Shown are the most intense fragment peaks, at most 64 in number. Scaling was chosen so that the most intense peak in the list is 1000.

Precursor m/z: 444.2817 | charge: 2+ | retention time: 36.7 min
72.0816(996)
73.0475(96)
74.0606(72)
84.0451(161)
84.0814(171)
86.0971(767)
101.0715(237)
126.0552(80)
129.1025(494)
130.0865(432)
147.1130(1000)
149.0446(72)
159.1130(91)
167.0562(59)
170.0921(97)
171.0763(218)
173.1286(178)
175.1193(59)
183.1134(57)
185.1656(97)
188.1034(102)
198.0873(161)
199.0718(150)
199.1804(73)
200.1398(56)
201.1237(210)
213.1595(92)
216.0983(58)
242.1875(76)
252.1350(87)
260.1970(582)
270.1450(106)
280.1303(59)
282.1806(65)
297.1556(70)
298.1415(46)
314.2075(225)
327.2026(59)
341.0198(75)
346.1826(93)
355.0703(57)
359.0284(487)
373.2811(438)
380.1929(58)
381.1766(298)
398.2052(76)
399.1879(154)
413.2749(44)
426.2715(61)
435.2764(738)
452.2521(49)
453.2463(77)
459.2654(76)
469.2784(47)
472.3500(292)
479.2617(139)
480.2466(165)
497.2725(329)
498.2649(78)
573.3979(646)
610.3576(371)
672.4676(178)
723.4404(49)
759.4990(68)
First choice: QSVTVLLK
Estimated probability: 0.99
Modified residues: none
Molecular formula: C40H74N10O12
Theoretical neutral mass: 886.5488 Da
Matched intensity: 76%
Measured neutral mass: 886.549 Da
Interpreted peaks:
72.0816(996) V immonium
73.0475(96) ?
74.0606(72) T immonium
84.0451(161) Q-NH3 immonium
84.0814(171) K-NH3 immonium
86.0971(767) L/I immonium
101.0715(237) a1
126.0552(80) ?
129.1025(494) y1-H2O
130.0865(432) y1-NH3
147.1130(1000) y1
149.0446(72) ?
159.1130(91) ?
167.0562(59) ?
170.0921(97) ?
171.0763(218) ?
173.1286(178) internal VT-CO
175.1193(59) ?
183.1134(57) internal VT-H2O
185.1656(97) internal VL-CO
188.1034(102) a2
198.0873(161) b2-H2O
199.0718(150) b2-NH3
199.1804(73) ?
200.1398(56) ?
201.1237(210) internal VT
213.1595(92) internal VL
216.0983(58) b2
242.1875(76) y2-H2O
252.1350(87) ?
260.1970(582) y2
270.1450(106) ?
280.1303(59) ?
282.1806(65) ?
297.1556(70) b3-H2O
298.1415(46) b3-NH3
314.2075(225) internal TVL
327.2026(59) ?
341.0198(75) ?
346.1826(93) ?
355.0703(57) ?
359.0284(487) ?
373.2811(438) y3
380.1929(58) ?
381.1766(298) ?
398.2052(76) b4-H2O
399.1879(154) b4-NH3
413.2749(44) internal VTVL
426.2715(61) ?
435.2764(738) p-H2O++
452.2521(49) ?
453.2463(77) ?
459.2654(76) ?
469.2784(47) ?
472.3500(292) y4
479.2617(139) ?
480.2466(165) ?
497.2725(329) b5-H2O
498.2649(78) ?
573.3979(646) y5
610.3576(371) b6-H2O
672.4676(178) y6
723.4404(49) b7-H2O
759.4990(68) y7

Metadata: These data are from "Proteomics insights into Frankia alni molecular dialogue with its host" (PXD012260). Taxonomy: Frankia alni ACN14a. Sample details: strain: ACN14a. The proteins were cleaved with trypsin. The instrument was Q Exactive.